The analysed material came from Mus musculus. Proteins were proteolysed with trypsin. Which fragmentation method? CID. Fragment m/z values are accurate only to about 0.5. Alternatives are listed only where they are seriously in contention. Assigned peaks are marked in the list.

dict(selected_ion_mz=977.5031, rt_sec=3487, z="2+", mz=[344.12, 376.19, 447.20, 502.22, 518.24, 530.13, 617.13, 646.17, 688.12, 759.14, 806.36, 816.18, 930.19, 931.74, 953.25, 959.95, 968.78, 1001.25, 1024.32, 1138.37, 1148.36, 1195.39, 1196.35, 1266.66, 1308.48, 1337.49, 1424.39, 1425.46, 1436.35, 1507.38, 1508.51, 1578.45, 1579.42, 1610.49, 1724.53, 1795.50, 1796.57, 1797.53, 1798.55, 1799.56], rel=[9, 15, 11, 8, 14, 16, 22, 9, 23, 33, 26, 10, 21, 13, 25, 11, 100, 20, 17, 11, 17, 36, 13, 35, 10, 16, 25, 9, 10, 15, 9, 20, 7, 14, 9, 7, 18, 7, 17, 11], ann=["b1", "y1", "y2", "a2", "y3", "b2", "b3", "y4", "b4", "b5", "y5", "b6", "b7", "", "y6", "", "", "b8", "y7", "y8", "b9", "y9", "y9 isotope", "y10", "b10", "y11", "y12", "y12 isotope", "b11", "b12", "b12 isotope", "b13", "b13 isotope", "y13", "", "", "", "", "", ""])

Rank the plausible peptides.
(+229.16)-NWSAAGNAFC(+57.02)QAAK(+229.16)
P(correct): 99%